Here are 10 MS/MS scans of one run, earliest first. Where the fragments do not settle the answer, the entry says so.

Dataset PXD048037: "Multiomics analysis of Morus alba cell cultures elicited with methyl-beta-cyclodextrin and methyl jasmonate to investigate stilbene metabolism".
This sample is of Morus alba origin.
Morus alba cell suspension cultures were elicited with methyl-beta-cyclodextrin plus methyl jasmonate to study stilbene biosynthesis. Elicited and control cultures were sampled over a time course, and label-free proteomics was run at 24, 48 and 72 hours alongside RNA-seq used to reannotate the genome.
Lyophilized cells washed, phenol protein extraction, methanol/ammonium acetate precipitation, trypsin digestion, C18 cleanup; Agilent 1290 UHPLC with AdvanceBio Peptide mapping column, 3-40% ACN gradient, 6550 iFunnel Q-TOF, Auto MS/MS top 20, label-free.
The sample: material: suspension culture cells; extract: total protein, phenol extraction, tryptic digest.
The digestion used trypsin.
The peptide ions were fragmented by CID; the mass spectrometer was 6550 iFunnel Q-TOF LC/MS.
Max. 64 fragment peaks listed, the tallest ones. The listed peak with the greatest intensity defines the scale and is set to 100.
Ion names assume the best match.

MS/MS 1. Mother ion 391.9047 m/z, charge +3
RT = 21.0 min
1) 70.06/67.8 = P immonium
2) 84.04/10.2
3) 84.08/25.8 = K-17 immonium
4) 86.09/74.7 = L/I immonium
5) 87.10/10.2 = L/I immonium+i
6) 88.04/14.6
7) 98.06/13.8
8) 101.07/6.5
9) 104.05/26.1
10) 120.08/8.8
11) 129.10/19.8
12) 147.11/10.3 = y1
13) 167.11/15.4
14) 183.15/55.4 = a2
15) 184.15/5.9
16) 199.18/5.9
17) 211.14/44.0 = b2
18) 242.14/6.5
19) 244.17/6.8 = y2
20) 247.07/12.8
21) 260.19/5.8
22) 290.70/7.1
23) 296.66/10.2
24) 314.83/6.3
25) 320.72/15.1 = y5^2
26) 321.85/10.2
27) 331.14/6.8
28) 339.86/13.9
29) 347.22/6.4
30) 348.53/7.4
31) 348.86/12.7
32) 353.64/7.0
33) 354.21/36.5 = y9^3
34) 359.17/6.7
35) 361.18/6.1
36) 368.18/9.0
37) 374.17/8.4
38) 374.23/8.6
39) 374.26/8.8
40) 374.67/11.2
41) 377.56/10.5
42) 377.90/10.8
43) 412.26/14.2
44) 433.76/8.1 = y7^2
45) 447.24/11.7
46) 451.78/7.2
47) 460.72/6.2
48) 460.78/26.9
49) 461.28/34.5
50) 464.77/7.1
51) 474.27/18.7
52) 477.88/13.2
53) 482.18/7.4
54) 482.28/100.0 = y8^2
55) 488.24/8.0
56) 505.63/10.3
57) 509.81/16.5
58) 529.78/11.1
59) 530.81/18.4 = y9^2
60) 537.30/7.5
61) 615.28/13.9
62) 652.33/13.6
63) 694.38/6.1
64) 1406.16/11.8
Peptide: LPPPEPK(carb)KPK
Reliability: 45%
Alternatives: LPPPEPKK(carb)PK [40%]
Too few site-determining ions to place the modification firmly.

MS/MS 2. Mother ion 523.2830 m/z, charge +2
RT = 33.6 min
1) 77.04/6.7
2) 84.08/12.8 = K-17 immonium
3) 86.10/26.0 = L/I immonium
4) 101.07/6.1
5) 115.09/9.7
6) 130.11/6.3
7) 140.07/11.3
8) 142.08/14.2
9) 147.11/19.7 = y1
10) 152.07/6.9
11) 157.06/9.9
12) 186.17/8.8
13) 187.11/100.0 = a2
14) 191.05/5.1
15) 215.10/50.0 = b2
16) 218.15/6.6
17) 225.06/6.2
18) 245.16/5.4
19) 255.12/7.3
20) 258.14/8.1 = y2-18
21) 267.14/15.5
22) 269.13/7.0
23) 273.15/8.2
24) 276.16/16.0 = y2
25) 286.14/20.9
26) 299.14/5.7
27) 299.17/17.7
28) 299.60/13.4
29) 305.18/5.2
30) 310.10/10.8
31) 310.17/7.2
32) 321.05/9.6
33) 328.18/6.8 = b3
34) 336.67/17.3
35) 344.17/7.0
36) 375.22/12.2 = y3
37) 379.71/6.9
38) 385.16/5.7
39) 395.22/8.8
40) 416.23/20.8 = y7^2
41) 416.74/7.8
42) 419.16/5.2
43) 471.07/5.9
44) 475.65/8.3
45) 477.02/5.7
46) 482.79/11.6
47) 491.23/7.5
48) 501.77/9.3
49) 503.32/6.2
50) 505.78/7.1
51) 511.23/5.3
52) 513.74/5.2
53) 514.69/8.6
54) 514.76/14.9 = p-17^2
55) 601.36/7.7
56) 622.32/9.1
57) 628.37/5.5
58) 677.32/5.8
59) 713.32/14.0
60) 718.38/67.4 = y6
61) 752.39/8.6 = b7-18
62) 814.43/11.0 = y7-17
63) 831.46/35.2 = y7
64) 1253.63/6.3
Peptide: DVLGDK(carb)VEK
Reliability: 60%
Alternatives: n/a

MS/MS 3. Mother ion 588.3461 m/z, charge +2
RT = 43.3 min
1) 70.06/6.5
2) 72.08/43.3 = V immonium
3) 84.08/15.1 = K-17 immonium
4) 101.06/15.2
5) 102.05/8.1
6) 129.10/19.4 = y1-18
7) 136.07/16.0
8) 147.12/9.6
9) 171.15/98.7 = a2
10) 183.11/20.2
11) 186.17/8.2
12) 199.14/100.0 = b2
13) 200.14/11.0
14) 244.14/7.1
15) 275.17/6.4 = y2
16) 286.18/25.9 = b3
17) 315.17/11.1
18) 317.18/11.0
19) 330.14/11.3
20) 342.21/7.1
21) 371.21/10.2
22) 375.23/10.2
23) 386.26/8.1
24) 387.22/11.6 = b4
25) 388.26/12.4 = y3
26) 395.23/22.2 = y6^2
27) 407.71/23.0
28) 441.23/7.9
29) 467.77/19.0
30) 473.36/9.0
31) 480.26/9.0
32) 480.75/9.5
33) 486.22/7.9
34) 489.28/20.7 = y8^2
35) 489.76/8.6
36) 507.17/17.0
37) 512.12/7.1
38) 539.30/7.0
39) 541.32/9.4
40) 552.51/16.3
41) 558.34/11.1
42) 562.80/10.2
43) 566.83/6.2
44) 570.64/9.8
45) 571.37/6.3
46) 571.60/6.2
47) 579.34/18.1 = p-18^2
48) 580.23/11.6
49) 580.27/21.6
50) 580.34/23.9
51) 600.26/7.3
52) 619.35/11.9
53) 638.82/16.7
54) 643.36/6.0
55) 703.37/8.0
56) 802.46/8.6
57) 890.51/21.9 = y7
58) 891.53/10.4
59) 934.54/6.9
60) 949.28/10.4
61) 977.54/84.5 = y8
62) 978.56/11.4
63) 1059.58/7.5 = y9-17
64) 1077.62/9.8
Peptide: VVSTK(carb)MVLQK
Reliability: 85%
Alternatives: n/a
Mods: carbamylation on K5 | Elemental formula: C51H94N14O15S | Theoretical neutral mass: 1174.6744 Da | Precursor mass error: +2.8 ppm | Intensity explained: 49%

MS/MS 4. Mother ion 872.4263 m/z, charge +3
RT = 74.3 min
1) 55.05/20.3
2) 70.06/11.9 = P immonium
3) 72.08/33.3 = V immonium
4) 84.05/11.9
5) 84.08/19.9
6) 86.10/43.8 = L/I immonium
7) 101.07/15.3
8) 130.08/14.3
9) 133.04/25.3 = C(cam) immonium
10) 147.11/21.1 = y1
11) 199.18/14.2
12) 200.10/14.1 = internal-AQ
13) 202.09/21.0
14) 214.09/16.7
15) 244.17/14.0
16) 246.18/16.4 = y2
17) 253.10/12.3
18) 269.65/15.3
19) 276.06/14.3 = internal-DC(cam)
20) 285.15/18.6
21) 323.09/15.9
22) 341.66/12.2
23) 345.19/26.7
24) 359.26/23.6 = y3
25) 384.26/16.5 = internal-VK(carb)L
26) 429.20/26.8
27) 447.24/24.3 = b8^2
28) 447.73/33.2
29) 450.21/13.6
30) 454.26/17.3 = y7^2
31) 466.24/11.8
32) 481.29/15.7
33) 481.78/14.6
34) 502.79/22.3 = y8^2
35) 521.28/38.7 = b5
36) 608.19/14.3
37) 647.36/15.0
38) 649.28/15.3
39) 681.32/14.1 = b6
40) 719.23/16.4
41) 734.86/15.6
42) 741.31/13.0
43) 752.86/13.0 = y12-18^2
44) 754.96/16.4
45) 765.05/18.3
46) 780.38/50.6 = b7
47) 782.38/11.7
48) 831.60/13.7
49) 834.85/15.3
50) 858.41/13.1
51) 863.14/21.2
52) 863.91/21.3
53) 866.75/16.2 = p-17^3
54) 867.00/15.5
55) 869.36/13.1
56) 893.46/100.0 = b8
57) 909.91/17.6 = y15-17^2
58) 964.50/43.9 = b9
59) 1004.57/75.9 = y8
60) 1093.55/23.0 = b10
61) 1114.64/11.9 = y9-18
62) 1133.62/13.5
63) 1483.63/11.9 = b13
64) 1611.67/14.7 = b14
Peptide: HAAQLC(cam)VLAEDC(cam)DQPDYVK(carb)LVK
Reliability: 90%
Alternatives: n/a
Mods: carbamidomethylation on C6, carbamidomethylation on C12 and carbamylation on K19 | Elemental formula: C112H179N31O37S2 | Theoretical neutral mass: 2614.2520 Da | Precursor mass error: +2.0 ppm | Intensity explained: 53%

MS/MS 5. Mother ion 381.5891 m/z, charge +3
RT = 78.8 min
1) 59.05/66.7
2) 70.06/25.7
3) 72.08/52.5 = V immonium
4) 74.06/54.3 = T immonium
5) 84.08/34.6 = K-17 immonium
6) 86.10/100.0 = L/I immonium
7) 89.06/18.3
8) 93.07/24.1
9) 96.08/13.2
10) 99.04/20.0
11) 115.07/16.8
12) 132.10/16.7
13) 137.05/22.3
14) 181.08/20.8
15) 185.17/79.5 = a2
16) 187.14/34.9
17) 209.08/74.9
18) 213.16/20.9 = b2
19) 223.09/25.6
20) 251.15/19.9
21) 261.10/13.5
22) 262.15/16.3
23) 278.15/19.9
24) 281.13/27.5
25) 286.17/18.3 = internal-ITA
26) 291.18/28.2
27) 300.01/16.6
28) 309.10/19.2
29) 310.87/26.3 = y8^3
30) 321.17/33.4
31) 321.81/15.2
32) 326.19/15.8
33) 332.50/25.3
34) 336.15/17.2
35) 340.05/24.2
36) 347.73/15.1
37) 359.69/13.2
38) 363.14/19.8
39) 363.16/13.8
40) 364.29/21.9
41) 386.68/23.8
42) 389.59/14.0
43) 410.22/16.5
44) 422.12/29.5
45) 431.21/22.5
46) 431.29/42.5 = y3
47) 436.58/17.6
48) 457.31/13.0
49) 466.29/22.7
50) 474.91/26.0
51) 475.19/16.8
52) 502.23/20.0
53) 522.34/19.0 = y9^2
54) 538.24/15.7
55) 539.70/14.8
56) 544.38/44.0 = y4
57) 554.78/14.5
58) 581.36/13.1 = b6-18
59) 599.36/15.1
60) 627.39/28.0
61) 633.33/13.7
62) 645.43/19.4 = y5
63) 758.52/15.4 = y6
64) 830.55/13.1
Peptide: VITALTLLKK(carb)
Reliability: 80%
Alternatives: VITALTLLK(carb)K [10%]
Too few site-determining ions to place the modification firmly.

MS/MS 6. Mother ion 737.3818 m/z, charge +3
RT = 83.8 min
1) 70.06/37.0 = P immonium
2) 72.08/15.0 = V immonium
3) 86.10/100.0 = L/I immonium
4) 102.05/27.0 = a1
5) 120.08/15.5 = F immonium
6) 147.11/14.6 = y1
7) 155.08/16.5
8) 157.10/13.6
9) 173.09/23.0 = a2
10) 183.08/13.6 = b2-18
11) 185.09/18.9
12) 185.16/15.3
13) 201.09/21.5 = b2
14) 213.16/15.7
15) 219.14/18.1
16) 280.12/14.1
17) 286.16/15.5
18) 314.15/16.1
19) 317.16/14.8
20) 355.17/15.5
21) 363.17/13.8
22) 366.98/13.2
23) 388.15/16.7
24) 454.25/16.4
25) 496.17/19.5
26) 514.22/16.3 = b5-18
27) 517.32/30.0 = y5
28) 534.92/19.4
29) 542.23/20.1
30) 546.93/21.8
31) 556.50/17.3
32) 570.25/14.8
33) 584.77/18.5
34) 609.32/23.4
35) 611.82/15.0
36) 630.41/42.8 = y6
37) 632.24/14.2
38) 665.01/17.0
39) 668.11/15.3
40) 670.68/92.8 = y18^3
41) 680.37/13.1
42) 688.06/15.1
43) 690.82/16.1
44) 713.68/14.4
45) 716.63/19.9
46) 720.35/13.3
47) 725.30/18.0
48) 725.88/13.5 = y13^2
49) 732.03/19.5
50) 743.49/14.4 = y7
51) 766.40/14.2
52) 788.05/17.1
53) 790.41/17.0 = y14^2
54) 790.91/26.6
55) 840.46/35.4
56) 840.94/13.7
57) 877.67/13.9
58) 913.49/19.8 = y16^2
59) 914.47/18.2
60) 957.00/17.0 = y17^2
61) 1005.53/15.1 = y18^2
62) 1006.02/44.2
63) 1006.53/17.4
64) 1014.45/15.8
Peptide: EAPSFVEQATEQQILVTGIK with a sodium ion in place of a proton (+21.982 Da) (unlocalised)
Reliability: 40%
Alternatives: n/a

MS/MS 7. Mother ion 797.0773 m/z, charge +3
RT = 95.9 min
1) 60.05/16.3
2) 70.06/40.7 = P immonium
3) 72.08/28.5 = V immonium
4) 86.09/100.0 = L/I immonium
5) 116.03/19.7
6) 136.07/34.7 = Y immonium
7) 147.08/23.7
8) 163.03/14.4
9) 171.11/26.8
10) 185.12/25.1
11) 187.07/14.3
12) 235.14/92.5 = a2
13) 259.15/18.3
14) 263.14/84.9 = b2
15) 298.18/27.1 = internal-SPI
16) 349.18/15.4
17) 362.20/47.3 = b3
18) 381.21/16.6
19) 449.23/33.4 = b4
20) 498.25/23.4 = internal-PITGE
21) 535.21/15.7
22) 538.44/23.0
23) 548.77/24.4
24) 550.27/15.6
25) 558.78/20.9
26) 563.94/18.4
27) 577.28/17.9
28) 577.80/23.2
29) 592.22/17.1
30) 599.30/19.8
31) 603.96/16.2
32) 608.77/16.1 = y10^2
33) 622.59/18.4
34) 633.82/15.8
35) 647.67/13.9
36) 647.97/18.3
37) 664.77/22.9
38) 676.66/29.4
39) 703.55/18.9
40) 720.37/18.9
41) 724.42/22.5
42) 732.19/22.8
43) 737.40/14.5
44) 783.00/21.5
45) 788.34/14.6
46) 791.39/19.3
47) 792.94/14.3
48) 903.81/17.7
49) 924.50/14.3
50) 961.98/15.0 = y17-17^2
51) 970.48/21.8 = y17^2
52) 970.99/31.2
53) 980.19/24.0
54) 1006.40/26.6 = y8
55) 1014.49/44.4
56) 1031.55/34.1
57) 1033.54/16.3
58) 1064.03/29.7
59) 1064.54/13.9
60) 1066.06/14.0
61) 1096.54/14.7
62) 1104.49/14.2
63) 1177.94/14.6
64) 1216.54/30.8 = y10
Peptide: YVVSPITGELIPISEMSEHMR as its M+1 isotope
Reliability: 30%
Alternatives: n/a

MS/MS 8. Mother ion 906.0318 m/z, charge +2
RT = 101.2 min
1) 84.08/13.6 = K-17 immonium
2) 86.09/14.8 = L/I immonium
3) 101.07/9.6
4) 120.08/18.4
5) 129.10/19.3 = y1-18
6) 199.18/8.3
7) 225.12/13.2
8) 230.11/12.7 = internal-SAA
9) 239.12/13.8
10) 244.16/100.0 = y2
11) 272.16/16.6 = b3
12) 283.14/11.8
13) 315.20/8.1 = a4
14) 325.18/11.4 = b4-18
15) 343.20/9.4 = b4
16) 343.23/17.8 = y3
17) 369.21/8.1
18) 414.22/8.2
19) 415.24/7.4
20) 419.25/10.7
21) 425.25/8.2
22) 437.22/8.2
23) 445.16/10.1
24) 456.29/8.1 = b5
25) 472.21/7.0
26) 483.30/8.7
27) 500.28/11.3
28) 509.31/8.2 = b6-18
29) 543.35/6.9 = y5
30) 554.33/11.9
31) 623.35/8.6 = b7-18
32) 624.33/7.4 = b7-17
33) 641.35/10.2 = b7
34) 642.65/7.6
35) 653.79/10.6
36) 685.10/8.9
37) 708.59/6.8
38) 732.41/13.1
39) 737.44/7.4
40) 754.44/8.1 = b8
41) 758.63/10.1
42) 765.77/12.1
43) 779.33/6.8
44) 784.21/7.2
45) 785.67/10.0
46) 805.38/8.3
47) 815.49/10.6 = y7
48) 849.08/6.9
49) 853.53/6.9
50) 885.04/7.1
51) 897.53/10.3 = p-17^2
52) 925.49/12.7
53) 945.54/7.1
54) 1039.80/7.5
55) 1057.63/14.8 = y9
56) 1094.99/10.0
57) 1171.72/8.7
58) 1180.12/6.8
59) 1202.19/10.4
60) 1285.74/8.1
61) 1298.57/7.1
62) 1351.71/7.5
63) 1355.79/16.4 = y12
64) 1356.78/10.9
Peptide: LSAAIANILETK(carb)LSVPK
Reliability: 90%
Alternatives: n/a
Mods: carbamylation on K12 | Elemental formula: C81H143N21O25 | Theoretical neutral mass: 1810.0564 Da | Precursor mass error: -4.1 ppm | Intensity explained: 45%

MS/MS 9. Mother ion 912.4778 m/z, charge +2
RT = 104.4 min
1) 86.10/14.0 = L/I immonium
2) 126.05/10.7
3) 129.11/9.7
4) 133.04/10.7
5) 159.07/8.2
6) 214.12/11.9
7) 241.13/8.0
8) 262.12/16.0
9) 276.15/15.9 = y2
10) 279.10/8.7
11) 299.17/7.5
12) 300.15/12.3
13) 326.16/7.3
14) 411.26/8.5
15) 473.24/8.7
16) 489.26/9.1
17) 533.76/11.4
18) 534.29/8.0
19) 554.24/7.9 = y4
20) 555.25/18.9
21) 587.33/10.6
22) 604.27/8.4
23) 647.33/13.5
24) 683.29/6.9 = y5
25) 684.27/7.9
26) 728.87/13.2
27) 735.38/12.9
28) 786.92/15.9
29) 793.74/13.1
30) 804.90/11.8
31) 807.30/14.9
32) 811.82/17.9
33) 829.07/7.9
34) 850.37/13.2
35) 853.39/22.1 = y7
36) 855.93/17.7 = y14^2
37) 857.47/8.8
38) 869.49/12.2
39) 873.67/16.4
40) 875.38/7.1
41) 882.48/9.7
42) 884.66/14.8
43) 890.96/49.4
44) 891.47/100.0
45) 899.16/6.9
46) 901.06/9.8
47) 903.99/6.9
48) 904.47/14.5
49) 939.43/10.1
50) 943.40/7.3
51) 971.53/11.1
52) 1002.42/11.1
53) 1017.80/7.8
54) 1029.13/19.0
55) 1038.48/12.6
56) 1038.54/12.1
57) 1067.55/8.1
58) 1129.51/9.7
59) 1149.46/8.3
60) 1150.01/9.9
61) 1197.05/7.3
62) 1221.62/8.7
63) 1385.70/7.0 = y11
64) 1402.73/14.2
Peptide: LPDIFK(carb)TLGLEYDEK
Reliability: 40%
Alternatives: n/a

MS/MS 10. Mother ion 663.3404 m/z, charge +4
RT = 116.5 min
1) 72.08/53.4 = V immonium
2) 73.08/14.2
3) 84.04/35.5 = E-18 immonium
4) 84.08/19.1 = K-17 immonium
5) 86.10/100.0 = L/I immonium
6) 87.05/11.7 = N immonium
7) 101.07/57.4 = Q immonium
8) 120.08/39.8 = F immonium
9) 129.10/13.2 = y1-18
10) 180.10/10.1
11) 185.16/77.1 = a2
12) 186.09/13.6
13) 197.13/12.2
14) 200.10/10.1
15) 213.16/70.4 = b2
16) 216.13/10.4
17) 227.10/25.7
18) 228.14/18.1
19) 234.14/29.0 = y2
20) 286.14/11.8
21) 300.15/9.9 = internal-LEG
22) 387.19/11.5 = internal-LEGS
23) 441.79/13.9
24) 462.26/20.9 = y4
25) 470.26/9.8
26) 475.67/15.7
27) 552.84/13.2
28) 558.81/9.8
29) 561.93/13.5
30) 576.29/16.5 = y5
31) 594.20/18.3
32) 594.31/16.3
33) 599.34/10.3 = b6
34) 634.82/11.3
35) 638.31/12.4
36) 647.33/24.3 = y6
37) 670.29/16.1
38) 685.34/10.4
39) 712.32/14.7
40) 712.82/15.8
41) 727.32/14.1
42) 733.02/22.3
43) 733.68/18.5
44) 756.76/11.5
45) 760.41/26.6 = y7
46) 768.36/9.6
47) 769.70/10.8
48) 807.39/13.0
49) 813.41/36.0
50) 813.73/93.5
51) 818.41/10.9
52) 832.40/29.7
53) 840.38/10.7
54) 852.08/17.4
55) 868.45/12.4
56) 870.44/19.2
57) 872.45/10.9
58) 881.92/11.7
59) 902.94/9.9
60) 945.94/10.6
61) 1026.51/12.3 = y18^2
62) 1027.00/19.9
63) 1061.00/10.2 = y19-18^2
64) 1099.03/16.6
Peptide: VILEGSPESPLDFIQVQIANVESK with a potassium ion in place of a proton (+37.956 Da); the site is not settled
Reliability: 40%
Alternatives: n/a